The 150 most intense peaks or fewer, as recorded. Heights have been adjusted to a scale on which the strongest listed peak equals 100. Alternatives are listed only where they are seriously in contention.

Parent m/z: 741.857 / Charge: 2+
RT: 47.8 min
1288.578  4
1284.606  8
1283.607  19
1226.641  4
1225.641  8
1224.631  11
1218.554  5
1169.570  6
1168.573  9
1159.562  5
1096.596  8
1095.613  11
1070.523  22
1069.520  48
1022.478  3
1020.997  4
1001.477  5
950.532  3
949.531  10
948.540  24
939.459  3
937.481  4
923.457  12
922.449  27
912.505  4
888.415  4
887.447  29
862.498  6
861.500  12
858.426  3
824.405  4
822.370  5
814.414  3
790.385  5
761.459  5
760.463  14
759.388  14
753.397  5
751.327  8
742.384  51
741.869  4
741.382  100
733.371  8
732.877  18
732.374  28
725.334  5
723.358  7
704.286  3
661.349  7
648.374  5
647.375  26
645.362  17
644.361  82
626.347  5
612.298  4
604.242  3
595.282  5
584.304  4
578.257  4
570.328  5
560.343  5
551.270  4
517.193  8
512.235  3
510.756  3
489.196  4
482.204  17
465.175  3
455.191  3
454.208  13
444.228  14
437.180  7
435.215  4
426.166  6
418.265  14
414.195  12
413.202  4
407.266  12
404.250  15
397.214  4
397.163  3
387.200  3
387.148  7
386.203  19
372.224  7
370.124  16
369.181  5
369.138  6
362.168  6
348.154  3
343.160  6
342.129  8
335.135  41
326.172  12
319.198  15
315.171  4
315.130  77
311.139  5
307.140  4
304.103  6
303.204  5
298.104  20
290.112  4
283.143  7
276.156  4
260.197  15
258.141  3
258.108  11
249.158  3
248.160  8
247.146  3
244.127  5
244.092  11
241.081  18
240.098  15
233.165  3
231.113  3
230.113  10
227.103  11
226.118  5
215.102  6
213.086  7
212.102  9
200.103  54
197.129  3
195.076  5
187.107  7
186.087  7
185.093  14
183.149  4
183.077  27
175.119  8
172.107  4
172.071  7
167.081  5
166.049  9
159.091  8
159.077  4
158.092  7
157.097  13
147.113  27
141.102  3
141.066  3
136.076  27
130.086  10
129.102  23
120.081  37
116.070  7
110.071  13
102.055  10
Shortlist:
1. AQDVFYDPEVATK - 99%
Modifications: none | Formula: C67H99N15O23 | Theoretical neutral mass: 1481.7038 Da | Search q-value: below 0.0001 | Measured neutral mass: 1481.699 Da | Order not shown by the fragments: A1-Q2, P8-E9
Marked peaks: 147.113 [y1] | 248.160 [y2] | 319.198 [y3] | 418.265 [y4] | 644.361 [y6] | 759.388 [y7] | 922.449 [y8] | 1069.520 [y9] | 1283.607 [y11] | 200.103 [b2] | 315.130 [b3] | 414.195 [b4] | 129.102 [y1-H2O] | 130.086 [y1-NH3] | 626.347 [y6-H2O] | 183.077 [b2-NH3] | 298.104 [b3-NH3] | 172.107 [a2] | 386.203 [a4] | 185.093 [internal DP-CO] | 187.107 [internal DV-CO] | 213.086 [internal DP] | 215.102 [internal DV] | 227.103 [internal PE] | 244.092 [internal QD] | 247.146 [internal VF] | 283.143 [internal FY-CO] | 311.139 [internal FY] | 326.172 [internal PEV] | 342.129 [internal DPE] | 343.160 [internal QDV] | 362.168 [internal DVF] | 426.166 [internal FYD] | 102.055 [imm. E] | 120.081 [imm. F] | 136.076 [imm. Y] | 645.362 [y6 13C] | 923.457 [y8 13C] | 1070.523 [y9 13C] | 1284.606 [y11 13C]
Probable second peptide in the scan: QEEFSTISGVTGVK (2+, m/z 741.38): 258.108 [b2] | 303.204 [y3] | 387.148 [b3] | 404.250 [y4] | 560.343 [y6] | 647.375 [y7] | 861.500 [y9] | 948.540 [y10]

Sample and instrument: Taxon: Maribacter sp. MAR_2009_72. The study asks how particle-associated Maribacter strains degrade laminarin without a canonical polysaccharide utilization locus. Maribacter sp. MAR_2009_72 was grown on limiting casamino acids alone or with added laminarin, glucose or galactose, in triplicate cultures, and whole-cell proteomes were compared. Cells pelleted, bead-beating lysis, short SDS-PAGE run, in-gel trypsin digestion, C18 desalting; EASY-nLC 1200 with self-packed C18 column, 85 min gradient, Q Exactive HF data-dependent top 15 acquisition, label-free quantification. Sample conditions: strain: MAR_2009_72 (DSM 29384); material: cells; medium: HaHa_100V with 0.3 g/L casamino acids; treatment: galactose; dose: 2 g/L; time: harvest at OD600 0.25. Cleaved with trypsin. The fragmentation method was HCD, and the measurements were made on Q Exactive HF.